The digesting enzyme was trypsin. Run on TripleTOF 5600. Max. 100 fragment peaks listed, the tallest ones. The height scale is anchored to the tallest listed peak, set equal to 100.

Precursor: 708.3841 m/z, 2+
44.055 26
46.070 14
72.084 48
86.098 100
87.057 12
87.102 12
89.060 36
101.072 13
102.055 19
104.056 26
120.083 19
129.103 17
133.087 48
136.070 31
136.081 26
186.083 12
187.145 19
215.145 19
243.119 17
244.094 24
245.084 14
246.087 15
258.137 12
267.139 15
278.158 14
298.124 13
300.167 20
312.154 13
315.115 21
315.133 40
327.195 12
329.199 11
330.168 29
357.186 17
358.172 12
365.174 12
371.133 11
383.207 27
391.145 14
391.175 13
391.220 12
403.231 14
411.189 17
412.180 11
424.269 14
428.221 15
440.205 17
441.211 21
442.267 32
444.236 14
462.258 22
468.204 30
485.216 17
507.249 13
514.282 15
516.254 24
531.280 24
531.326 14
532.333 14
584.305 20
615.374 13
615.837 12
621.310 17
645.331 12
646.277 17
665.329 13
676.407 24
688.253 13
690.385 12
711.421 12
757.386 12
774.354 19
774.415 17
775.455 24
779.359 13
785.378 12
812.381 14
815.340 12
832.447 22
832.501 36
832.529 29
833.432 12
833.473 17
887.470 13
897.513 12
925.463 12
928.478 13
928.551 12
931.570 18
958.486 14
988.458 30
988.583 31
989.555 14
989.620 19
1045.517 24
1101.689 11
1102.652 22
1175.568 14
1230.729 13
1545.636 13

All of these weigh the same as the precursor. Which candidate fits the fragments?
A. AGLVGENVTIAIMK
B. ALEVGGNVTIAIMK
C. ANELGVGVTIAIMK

Candidate C. Number of matched b and y ions: 4 for A, 5 for B and 15 for C.

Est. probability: 0.99
Fragment matches: L/I immonium at 86.098 | N immonium at 87.057 | L/I immonium isotope at 87.102 | E immonium at 102.055 | M immonium at 104.056 | y1-H2O at 129.103 | b2 at 186.083 | y2 at 278.158 | b3 at 315.133 | b4-NH3 at 411.189 | b4 at 428.221 | y4 at 462.258 | b5-NH3 at 468.204 | b5 at 485.216 | b6 at 584.305 | y12^2 at 615.837 | y6 at 676.407 | y7 at 775.455 | y8 at 832.501 | y9 at 931.570 | y10 at 988.583 | y11 at 1101.689 | y12 at 1230.729